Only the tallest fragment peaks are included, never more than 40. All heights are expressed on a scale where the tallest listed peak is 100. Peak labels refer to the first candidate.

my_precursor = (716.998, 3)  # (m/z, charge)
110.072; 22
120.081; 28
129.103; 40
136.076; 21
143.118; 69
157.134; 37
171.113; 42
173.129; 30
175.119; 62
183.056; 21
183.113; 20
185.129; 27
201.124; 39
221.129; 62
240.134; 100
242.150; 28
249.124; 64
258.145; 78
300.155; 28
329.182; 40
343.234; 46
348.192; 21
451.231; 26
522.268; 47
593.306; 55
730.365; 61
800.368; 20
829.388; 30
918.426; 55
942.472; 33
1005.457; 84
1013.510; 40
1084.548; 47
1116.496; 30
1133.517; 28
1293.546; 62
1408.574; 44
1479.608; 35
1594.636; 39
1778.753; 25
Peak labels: {"y1 +R": 175.119, "y3 +FE": 451.231, "y4 +A": 522.268, "y5 +A": 593.306, "y6 +H": 730.365, "y8 +GM": 918.426, "y9 +S": 1005.457, "y10 +Q": 1133.517, "y11 +C[Carbamidomethyl]": 1293.546, "y12 +D": 1408.574, "y13 +A": 1479.608, "y14 +D": 1594.636, "y16 +AL": 1778.753, "b2 +LS": 201.124, "b3 +G": 258.145, "y10-17": 1116.496, "b2-18": 183.113, "b3-18": 240.134, "a2": 173.129, "internal GI-28": 143.118, "internal IA-28": 157.134, "internal GI": 171.113, "internal IA": 185.129, "internal GIA": 242.150, "internal ALD": 300.155, "internal SGIA": 329.182, "immonium H": 110.072, "immonium F": 120.081}
Proposed peptide: LSGIALDADC[Carbamidomethyl]QSGMHAAFER
Match confidence: 99%
Modified residues: carbamidomethylation on C10 | Molecular formula: C89H141N27O31S2 | Monoisotopic mass: 2147.9728 Da | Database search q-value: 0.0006 | Observed mass: 2147.972 Da

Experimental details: Species listed for the study: Spodoptera frugiperda and Trichoplusia ni. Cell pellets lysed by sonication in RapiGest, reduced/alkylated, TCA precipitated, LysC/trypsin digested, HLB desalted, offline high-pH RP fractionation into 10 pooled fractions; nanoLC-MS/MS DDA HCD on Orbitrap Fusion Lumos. Sample details: strain: Sf21; material: cells; extract: tryptic peptides, high pH reversed-phase prefractionated; method: MaxQuant Andromeda peak list, HCD FTMS. Proteolysis: trypsin. Where isotope peaks gave a fragment's charge, it was converted to its singly charged m/z.